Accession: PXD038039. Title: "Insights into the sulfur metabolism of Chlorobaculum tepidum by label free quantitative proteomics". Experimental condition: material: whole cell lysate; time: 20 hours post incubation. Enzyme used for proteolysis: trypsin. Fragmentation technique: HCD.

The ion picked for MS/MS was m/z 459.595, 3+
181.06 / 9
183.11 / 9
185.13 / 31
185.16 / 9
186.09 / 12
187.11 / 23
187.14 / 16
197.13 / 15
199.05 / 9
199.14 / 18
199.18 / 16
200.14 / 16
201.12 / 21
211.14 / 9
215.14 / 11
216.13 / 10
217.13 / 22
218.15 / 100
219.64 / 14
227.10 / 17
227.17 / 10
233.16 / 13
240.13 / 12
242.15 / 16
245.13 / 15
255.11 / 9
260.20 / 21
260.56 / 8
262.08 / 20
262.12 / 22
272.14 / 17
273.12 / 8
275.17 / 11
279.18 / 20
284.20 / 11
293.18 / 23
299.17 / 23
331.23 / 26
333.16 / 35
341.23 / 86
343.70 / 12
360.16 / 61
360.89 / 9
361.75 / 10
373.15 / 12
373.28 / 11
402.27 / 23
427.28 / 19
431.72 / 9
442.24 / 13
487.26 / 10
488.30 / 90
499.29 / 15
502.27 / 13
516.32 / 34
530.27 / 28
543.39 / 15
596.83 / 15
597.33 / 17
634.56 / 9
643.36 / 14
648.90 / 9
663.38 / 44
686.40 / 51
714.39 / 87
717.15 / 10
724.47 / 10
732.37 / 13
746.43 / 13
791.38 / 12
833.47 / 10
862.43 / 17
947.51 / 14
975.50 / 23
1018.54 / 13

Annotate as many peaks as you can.
218.15 -> y2 | 331.23 -> y3 | 402.27 -> y4 | 516.32 -> y5 | 663.38 -> y6 | 596.83 -> y10^2+ | 185.13 -> b2 | 341.23 -> b3 | 488.30 -> b4 | 293.18 -> b5^2+ | 714.39 -> b6 | 975.50 -> b8 | 200.14 -> y2-H2O | 201.12 -> y2-NH3 | 499.29 -> y5-NH3 | 1018.54 -> y9-H2O | 686.40 -> a6 | 947.51 -> a8 | 186.09 -> int(NA) | 217.13 -> int(FP-CO) | 227.10 -> int(PE) | 245.13 -> int(FP) | 262.12 -> int(FN) | 299.17 -> int(NAI) | 333.16 -> int(FNA) | 530.27 -> int(RFPE) | 597.33 -> y10^2+ isotope

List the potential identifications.
AIRFPEFNAIAK
Confidence in the match: 99%

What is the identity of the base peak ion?
The peak at m/z 218.15 is assigned to y2, which represents the last 2 residues (AK), charge 1+.

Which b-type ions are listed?
b2, b3, b4, b5, b6 and b8.

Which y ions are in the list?
y2, y3, y4, y5, y6 and y10.

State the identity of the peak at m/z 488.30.
m/z 488.30 is due to b4, that is, the first 4 residues (AIRF), charge 1+.